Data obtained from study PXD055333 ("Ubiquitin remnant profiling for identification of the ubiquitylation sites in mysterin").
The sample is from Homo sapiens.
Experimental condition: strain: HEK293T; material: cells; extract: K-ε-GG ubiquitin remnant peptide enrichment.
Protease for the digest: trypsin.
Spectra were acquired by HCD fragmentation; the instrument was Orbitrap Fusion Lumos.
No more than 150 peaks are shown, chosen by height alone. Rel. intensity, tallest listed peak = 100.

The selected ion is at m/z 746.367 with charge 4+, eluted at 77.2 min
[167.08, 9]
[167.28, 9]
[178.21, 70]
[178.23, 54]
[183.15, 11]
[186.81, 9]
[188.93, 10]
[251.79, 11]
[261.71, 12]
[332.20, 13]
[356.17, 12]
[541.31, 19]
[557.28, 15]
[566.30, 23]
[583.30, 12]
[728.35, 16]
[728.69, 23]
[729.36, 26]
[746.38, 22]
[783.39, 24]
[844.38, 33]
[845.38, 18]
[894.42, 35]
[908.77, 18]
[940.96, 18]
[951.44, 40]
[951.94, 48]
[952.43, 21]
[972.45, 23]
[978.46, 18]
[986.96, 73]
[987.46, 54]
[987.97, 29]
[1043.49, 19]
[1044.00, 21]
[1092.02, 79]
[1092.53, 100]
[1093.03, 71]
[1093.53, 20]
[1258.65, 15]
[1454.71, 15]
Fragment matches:
y5 566.30
y6 +Y 729.36
y7 +D 844.38
y8 +Q 972.45
y16 2+ 951.44
y17 2+ +A 986.96
y18 2+ +L 1043.49
y19 2+ +P 1092.02
y19 3+ 728.35
y17-NH3 2+ 978.46
b3-NH3 356.17
b6-NH3 783.39
b16-NH3 2+ 940.96
int(LQGK[GG]) 541.31
y19 3+ M+1 728.69
y7 M+1 845.38
y16 2+ M+1 951.94
y17 2+ M+1 987.46
y17 2+ M+2 987.97
y18 2+ M+1 1044.00
y19 2+ M+1 1092.53
y19 2+ M+2 1093.03
y19 2+ M+3 1093.53
Proposed peptide: QMLQGK[GG]PLADTMRPDTLQDYFGQSK
Assignment confidence: probable
Share of listed intensity explained: 69% | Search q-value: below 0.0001 | From protein: ATPase WRNIP1 (WRNIP1, Q96S55) | Observed mass: 2981.439 Da | Residues whose order the peaks leave open: Q1-K6, D10-L17, F21-K25